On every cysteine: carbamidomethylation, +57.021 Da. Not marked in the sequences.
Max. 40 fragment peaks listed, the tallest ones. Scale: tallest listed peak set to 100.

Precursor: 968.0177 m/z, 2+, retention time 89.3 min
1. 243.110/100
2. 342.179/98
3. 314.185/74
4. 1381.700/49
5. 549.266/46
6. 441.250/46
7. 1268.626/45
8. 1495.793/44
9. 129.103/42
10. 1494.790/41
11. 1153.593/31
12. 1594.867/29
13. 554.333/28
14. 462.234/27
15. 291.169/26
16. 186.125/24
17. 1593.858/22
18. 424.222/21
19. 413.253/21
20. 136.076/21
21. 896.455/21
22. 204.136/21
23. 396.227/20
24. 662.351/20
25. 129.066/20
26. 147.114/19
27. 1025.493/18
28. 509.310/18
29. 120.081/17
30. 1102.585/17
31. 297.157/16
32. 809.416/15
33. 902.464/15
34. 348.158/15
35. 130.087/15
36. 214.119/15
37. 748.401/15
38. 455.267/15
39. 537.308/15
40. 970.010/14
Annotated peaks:
147.114	y1
204.136	y2
291.169	y3
462.234	y5
549.266	y6
662.351	y7
809.416	y8
896.455	y9
1025.493	y10
1153.593	y11
1268.626	y12
1381.700	y13
1494.790	y14
1593.858	y15
129.066	b2
243.110	b3
342.179	b4
441.250	b5
554.333	b6
129.103	y1-H2O
130.087	y1-NH3
186.125	y2-H2O
424.222	b5-NH3
537.308	b6-NH3
314.185	a4
413.253	a5
214.119	internal-NV
120.081	imm(F)
1495.793	y14 isotope
1594.867	y15 isotope
Proposed peptide: GANVVLLDKESFLSGNSGK - 99%
Modifications: none | Molecular formula: C84H139N23O29 | Precursor error: +5.1 ppm | Cleavages seen: 16 of 18 | From protein: Fumarate reductase (OSM2, Q5AKX2) | Species: Candida albicans | Neutral mass: 1934.021 Da | Residues whose order the peaks leave open: G1-A2, G15-N16

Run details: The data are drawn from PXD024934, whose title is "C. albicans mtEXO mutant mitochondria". The sample derives from Candida albicans. Sample conditions: material: isolated mitochondria; extract: FASP trypsin digest. The digestion used trypsin. Setup: LTQ Orbitrap Elite, HCD.